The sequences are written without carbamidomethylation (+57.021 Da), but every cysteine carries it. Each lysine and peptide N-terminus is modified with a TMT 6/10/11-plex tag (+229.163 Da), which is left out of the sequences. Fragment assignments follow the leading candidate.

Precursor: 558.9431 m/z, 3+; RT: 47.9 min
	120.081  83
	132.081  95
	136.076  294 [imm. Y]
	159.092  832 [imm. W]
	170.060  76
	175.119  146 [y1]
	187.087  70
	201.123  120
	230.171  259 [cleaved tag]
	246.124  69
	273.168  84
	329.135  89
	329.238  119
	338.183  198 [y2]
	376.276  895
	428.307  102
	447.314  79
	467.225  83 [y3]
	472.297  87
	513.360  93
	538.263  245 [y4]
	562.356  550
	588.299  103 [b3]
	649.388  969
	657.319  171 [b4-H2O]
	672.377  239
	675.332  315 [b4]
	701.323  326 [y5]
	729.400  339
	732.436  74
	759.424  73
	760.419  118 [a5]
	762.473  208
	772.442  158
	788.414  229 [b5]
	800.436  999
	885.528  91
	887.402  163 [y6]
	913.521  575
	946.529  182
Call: DGWSLWYAEYR
Confidence: confident
Modified residues: only the fixed ones | Formula: C77[13C]4H108N17[15N]O21 | Mass error: +2.0 ppm | Bonds covered: 8 of 10 | Observed mass: 1673.807 Da | Residues the ladder does not order: D1-W3

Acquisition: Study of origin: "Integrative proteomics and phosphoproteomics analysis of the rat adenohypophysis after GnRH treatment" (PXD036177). The sample originates from Rattus norvegicus. The sample: material: adenohypophysis; multiplexed conditions: negative control and GnRH (gonadorelin) treated. The protease here was trypsin. Tandem mass spectra were obtained on Q Exactive HF by means of HCD fragmentation.